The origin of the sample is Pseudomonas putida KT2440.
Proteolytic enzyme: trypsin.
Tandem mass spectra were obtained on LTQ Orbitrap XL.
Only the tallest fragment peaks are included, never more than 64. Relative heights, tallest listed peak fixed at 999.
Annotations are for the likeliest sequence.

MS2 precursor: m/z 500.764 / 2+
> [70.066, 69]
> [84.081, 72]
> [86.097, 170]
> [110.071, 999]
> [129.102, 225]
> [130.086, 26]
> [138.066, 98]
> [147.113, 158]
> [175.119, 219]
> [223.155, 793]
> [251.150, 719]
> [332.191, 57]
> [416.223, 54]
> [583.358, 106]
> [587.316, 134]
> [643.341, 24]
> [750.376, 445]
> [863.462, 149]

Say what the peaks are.
  70.066 imm. P
  84.081 imm. K-NH3
  86.097 imm. L/I
  110.071 imm. H
  129.102 y1-H2O
  130.086 y1-NH3
  147.113 y1
  223.155 a2
  251.150 b2
  332.191 y3
  587.316 y6
  750.376 y7
  863.462 y8

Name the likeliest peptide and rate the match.
HLYSPAGQK (confidence 99%)

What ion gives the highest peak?
Ion imm. H is the peak at m/z 110.071: the immonium ion of histidine.

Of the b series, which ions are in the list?
b2.